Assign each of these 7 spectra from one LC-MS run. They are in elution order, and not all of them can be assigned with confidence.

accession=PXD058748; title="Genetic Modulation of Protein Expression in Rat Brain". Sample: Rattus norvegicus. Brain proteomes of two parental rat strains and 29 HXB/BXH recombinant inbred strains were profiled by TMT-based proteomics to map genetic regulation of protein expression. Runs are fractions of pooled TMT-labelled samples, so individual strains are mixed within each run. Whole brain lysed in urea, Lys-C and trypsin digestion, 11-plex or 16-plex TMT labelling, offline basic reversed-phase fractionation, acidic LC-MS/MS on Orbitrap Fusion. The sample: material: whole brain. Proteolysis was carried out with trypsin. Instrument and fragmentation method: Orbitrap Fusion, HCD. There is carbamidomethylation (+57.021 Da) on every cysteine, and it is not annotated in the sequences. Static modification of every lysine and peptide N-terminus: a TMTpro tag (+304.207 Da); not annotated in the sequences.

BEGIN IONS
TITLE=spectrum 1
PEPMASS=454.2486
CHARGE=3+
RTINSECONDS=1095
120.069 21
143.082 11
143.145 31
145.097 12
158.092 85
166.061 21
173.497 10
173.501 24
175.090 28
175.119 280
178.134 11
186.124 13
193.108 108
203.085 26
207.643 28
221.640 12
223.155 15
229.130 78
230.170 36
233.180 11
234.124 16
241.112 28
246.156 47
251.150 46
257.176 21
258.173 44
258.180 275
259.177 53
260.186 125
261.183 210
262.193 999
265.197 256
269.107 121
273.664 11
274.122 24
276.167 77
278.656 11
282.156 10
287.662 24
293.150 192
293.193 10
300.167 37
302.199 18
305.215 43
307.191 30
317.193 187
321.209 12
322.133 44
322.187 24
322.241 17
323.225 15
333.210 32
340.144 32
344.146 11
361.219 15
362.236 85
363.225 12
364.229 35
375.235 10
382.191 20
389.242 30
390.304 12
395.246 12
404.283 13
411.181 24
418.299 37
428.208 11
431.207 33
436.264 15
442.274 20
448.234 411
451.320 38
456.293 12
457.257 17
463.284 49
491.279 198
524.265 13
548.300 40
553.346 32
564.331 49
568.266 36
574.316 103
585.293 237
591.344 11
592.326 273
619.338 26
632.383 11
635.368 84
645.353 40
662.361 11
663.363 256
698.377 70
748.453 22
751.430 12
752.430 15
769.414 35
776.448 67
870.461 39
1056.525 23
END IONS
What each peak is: {"y1 +R": 175.119, "y2 +A": 246.156, "y3 +A": 317.193, "y4 +M": 448.234, "y5 +H": 585.293, "y5^2+": 293.150, "y6 +L": 698.377, "y7 +A": 769.414, "y8 +T": 870.461, "b1 +G": 362.236, "b2 +E": 491.279, "b3 +T": 592.326, "b4 +A": 663.363, "b5 +L": 776.448, "b6^2+ +H": 457.257, "y1-17": 158.092, "y2-17": 229.130, "y3-17": 300.167, "y4-17": 431.207, "y5-17": 568.266, "b3-18": 574.316, "b4-18": 645.353, "a2": 463.284, "a3": 564.331, "a4": 635.368, "a5": 748.453, "internal AA": 143.082, "internal MA-28": 175.090, "internal MA": 203.085, "internal LH-28": 223.155, "internal HM-28": 241.112, "internal LH": 251.150, "internal HM": 269.107, "internal MAA": 274.122, "internal ALH": 322.187, "internal HMA": 340.144, "internal LHM": 382.191, "internal HMAA": 411.181, "intact tag": 305.215}
Proposed peptide: GETALHMAAR
Posterior probability: 0.99
Runners-up: n/a
Formula: C51[13C]7H98N16[15N]2O17S
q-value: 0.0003
Precursor neutral mass: 1359.724 Da

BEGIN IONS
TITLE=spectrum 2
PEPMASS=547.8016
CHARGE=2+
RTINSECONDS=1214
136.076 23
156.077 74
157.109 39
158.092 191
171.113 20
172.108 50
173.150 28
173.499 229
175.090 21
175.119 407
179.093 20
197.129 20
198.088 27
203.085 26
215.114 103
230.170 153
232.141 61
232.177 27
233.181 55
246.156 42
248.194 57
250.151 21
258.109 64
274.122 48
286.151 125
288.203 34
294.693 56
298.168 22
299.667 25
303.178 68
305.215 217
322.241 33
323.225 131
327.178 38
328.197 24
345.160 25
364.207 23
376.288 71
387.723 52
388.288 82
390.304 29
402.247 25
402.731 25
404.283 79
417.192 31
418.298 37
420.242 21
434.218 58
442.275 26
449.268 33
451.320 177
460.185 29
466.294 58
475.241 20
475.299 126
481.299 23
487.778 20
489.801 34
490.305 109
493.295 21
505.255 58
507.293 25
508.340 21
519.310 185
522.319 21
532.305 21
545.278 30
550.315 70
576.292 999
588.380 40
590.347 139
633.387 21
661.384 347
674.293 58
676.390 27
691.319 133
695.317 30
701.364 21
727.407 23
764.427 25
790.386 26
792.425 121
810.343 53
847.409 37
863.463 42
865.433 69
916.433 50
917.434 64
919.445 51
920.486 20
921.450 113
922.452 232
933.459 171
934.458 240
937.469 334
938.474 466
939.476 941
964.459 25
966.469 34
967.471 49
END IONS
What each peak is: {"y1 +R": 175.119, "y2 +G": 232.141, "y3 +A": 303.178, "y4 +M": 434.218, "y5 +A": 505.255, "y6 +A": 576.292, "y7 +D": 691.319, "b1 +V": 404.283, "b2 +D": 519.310, "b3 +A": 590.347, "b4 +A": 661.384, "b5 +M": 792.425, "b6 +A": 863.463, "b7 +G": 920.486, "y1-18": 157.109, "y1-17": 158.092, "y2-17": 215.114, "y3-17": 286.151, "y4-17": 417.192, "y7-17": 674.293, "a1": 376.288, "a4": 633.387, "a5": 764.427, "internal DAA": 258.109, "internal AAM": 274.122, "internal AAMA": 345.160, "intact tag": 305.215}
Proposed peptide: VDAAMAGR
Posterior probability: 0.99
Runners-up: n/a
Formula: C39[13C]7H80N12[15N]2O14S
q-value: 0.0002
Protein match: Aa1018 (Vtn, Q7TQ11)
Precursor neutral mass: 1093.589 Da

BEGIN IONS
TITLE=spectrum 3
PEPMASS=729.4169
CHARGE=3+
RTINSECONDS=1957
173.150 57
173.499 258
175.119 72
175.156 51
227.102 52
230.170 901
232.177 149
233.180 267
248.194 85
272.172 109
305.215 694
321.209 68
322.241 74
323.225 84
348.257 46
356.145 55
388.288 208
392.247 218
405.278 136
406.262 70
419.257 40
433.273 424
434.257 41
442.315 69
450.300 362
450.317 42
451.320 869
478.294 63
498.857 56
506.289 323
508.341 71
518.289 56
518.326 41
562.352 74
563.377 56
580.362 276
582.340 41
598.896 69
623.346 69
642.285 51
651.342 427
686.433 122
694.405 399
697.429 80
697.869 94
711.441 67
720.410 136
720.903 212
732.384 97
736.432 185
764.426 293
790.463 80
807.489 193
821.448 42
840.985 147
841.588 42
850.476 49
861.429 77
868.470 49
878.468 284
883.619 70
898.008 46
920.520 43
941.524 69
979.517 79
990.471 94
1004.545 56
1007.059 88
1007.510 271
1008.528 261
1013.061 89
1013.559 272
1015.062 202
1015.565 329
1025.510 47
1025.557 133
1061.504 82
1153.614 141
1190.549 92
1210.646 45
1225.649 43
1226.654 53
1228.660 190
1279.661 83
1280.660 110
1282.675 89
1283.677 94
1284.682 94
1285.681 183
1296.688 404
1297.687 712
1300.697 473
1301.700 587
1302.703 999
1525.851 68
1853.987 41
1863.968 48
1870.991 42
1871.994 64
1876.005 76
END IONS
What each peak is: {"y1 +K": 451.320, "y2 +K": 883.619, "y2^2+": 442.315, "y3^2+ +L": 498.857, "y4^2+ +E": 563.377, "y5^2+ +A": 598.896, "y9^2+": 840.985, "y10^2+ +N": 898.008, "b1 +S": 392.247, "b2 +N": 506.289, "b4 +PE": 732.384, "b5 +E": 861.429, "b6 +E": 990.471, "b7 +A": 1061.504, "b8 +E": 1190.549, "b10^2+ +LK": 868.470, "a2": 478.294, "intact tag": 305.215}
Proposed peptide: SNPEEEAELKK
Posterior probability: 0.90
Runners-up: n/a
Formula: C77[13C]21H163N17[15N]6O31
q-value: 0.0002
Precursor neutral mass: 2185.229 Da

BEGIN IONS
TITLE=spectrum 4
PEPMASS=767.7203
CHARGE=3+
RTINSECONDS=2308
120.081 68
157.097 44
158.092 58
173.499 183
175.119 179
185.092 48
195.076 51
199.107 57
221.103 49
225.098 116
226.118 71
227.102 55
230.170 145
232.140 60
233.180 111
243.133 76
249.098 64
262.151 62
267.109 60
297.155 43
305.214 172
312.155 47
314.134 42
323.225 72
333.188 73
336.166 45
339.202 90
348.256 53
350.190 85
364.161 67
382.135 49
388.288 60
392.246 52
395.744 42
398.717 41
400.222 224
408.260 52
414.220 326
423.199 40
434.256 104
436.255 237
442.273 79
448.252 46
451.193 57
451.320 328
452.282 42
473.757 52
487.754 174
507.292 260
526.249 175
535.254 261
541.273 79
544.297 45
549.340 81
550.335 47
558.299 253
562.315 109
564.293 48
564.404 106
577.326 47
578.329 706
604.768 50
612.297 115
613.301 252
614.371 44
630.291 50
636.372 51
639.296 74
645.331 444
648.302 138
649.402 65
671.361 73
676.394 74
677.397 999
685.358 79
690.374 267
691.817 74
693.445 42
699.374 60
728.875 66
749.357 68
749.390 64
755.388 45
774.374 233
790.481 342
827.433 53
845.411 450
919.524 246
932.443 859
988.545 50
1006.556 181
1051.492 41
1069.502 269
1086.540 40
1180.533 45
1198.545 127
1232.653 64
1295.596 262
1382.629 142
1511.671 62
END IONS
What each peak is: {"y1 +R": 175.119, "y2 +S": 262.151, "y3 +A": 333.188, "y5 +PQ": 558.299, "y6 +S": 645.331, "y7 +E": 774.374, "y8 +A": 845.411, "y9 +S": 932.443, "y10 +H": 1069.502, "y10^2+": 535.254, "y11 +E": 1198.545, "y12 +P": 1295.596, "y12^2+": 648.302, "y13 +S": 1382.629, "y13^2+": 691.817, "y14 +E": 1511.671, "b1 +M": 436.255, "b2 +A": 507.292, "b3 +A": 578.329, "b4 +V": 677.397, "b5 +L": 790.481, "b6 +E": 919.524, "b7 +S": 1006.556, "b9 +PE": 1232.653, "b10^2+ +H": 685.358, "b11^2+ +S": 728.875, "y1-17": 158.092, "y5-17": 541.273, "y10-18": 1051.492, "y10-18^2+": 526.249, "y11-18": 1180.533, "y12-18^2+": 639.296, "b7-18": 988.545, "b12-18^2+": 755.388, "a1": 408.260, "a3": 550.335, "a4": 649.402, "internal SP-28": 157.097, "internal SP": 185.092, "internal PE-28": 199.107, "internal HS": 225.098, "internal PQ": 226.118, "internal PE": 227.102, "internal LE": 243.133, "internal EH-18": 249.098, "internal EH": 267.109, "internal PQA": 297.155, "internal ESP": 314.134, "internal PEH": 364.161, "internal SPEH": 451.193, "intact tag": 305.214}
Proposed peptide: MAAVLESPEHSAESPQASR
Posterior probability: 0.99
Runners-up: n/a
Formula: C90[13C]7H158N26[15N]2O34S
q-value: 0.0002
Precursor neutral mass: 2300.139 Da

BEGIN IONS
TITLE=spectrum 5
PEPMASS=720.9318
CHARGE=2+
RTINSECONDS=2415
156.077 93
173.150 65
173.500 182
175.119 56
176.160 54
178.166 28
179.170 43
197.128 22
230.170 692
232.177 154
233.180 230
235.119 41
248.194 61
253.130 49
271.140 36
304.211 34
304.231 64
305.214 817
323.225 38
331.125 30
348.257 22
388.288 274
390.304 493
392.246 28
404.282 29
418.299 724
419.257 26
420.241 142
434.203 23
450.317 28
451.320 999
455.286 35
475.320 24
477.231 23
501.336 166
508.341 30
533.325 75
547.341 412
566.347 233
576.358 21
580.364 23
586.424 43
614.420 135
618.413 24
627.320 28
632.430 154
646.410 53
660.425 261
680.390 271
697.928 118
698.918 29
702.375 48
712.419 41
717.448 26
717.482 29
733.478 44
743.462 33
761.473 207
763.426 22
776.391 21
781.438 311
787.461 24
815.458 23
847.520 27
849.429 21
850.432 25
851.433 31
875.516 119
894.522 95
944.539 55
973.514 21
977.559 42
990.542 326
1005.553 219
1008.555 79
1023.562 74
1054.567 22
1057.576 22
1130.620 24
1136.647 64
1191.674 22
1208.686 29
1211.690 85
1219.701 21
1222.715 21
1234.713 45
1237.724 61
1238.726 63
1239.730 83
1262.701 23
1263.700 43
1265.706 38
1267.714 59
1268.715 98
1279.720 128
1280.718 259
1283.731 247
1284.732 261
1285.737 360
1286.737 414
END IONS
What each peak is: {"y1 +K": 451.320, "y2 +D": 566.347, "y3 +N": 680.390, "y4 +T": 781.438, "y5 +I": 894.522, "y6 +E": 1023.562, "b1 +L": 418.299, "b2 +E": 547.341, "b3 +I": 660.425, "b4 +T": 761.473, "b5 +N": 875.516, "b6 +D": 990.542, "y4-18": 763.426, "y6-18": 1005.553, "b4-18": 743.462, "b6-17": 973.514, "a1": 390.304, "a3": 632.430, "a4": 733.478, "a5": 847.520, "prec-17^2+": 712.419, "internal TND": 331.125, "intact tag": 305.214}
Proposed peptide: LEITNDK
Posterior probability: 0.70
Runners-up: LEITDNK (0.05)
Precursor neutral mass: 1439.849 Da

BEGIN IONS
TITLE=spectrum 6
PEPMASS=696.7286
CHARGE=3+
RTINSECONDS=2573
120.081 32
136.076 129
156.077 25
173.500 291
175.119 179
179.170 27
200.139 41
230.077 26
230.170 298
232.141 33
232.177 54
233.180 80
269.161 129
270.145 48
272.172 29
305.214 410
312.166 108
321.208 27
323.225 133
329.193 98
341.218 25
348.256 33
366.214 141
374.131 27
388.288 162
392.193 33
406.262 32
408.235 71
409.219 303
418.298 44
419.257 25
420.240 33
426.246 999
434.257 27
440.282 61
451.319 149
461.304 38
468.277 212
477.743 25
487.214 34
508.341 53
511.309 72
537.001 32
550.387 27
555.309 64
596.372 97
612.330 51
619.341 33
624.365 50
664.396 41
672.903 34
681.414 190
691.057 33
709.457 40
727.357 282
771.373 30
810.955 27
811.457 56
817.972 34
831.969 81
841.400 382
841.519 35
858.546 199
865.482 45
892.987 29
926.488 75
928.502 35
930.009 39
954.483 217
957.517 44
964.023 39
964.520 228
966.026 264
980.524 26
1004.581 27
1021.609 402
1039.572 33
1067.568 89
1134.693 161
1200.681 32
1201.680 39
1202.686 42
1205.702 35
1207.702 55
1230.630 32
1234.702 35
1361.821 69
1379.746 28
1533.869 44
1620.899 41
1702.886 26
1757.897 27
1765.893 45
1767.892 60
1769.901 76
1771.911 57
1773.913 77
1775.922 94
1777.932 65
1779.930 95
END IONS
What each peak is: {"y1 +R": 175.119, "y2 +G": 232.141, "y3 +P": 329.193, "y4 +P": 426.246, "y5 +K": 858.546, "y6 +Y": 1021.609, "y6^2+": 511.309, "y7 +I": 1134.693, "y9 +NL": 1361.821, "y9^2+": 681.414, "y11 +GD": 1533.869, "y12 +S": 1620.899, "y12^2+": 810.955, "b1 +Y": 468.277, "b2 +S": 555.309, "b3 +G": 612.330, "b4 +D": 727.357, "b5 +N": 841.400, "b6 +L": 954.483, "b7 +I": 1067.568, "b8 +Y": 1230.630, "b9^2+ +K": 831.969, "y3-17": 312.166, "y4-18": 408.235, "y4-17": 409.219, "y5-17": 841.519, "y6-17": 1004.581, "y9-17^2+": 672.903, "a1": 440.282, "a6": 926.488, "a7": 1039.572, "prec-17^3+": 691.057, "internal DN": 230.077, "internal NLI": 341.218, "internal SGDN": 374.131, "internal YK": 596.372, "internal IYK": 709.457, "imm. Y": 136.076, "intact tag": 305.214}
Proposed peptide: YSGDNLIYKPPGR
Posterior probability: 0.99
Runners-up: n/a
Formula: C83[13C]14H152N20[15N]4O26
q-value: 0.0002
Protein match: Endoplasmic reticulum resident protein 44 (Erp44, A6KJF6)
Precursor neutral mass: 2087.164 Da

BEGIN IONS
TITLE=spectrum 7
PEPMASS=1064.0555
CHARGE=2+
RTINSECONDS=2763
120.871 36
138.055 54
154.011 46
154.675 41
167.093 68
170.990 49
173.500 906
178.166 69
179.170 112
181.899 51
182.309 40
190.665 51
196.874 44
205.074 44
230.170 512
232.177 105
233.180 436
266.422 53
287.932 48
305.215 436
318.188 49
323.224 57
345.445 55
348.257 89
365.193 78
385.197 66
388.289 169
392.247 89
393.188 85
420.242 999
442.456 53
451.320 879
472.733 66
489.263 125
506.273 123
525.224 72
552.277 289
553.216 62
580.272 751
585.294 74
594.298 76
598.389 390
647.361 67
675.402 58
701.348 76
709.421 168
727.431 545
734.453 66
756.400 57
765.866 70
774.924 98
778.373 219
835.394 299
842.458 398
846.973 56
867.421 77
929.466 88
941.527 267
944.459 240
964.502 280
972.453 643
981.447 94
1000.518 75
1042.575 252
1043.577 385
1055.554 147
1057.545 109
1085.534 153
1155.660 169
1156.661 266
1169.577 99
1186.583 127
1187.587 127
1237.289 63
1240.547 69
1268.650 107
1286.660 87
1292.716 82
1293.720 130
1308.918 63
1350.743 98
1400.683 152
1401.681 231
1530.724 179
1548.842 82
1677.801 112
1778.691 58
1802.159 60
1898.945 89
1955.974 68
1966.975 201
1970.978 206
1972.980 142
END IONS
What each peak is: {"y1 +K": 451.320, "y2 +F": 598.389, "y3 +E": 727.431, "y4 +D": 842.458, "y5 +V": 941.527, "y6 +T": 1042.575, "y7 +L": 1155.660, "y8 +H": 1292.716, "b1 +D": 420.242, "b2 +C": 580.272, "b4 +PT": 778.373, "b5 +G": 835.394, "b6 +H": 972.453, "b7 +L": 1085.534, "b8 +T": 1186.583, "b10 +VD": 1400.683, "y3-18": 709.421, "a1": 392.247, "a2": 552.277, "a6": 944.459, "a7": 1057.545, "internal PTGH": 393.188, "internal PTGHL": 506.273, "intact tag": 305.215, "b8 isotope": 1187.587, "y8 isotope": 1293.720, "b10 isotope": 1401.681}
Proposed peptide: DCPTGHLTVDEFK
Posterior probability: 0.99
Runners-up: n/a
Formula: C81[13C]14H149N19[15N]4O29S
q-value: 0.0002
Protein match: Hippocalcin-like protein 1 (Hpcal1, P62749)
Precursor neutral mass: 2126.096 Da